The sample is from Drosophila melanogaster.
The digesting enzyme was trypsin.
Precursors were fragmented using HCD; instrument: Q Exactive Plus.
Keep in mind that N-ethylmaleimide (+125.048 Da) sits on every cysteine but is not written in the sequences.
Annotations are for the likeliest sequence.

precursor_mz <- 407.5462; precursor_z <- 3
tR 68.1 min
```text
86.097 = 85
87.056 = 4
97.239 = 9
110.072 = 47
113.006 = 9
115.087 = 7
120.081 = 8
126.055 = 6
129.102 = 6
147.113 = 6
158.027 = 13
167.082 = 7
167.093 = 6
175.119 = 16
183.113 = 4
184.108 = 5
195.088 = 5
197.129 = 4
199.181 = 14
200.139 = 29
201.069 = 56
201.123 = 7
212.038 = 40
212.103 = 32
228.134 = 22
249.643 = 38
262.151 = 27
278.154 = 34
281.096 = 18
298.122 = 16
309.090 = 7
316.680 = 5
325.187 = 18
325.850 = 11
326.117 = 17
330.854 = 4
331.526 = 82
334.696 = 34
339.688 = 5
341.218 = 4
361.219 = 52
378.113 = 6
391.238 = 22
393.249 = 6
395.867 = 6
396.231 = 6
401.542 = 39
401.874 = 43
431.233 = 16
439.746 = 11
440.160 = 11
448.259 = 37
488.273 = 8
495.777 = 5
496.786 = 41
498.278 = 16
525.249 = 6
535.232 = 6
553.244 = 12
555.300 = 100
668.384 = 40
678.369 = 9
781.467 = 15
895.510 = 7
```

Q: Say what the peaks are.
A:
ion	m/z
y1 +R	175.12
y2 +S	262.15
y3 +V	361.22
y4 +H	498.28
y4 2+	249.64
y5 +G	555.30
y5 2+	278.15
y6 +I	668.38
y6 2+	334.70
y7 +L	781.47
y7 2+	391.24
y8 +N	895.51
y8 2+	448.26
y9 2+ +P	496.79
y9 3+	331.53
b2 +CP	326.12
b3 +N	440.16
b4 +L	553.24
y8-NH3 2+	439.75
y9-NH3 2+	488.27
b4-H2O	535.23
a1	201.07
a2	298.12
a4	525.25
p-H2O 3+	401.54
p-NH3 3+	401.87
internal GH-CO	167.09
internal PN-CO	184.11
internal GH	195.09
internal NL-CO	200.14
internal PN	212.10
internal NL	228.13
internal PNL	325.19
internal NLI	341.22
imm(L/I)	86.10
imm(N)	87.06
imm(H)	110.07

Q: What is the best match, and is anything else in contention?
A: CPNLIGHVSR
Conf.: secure, 99%
Lower-ranked matches: none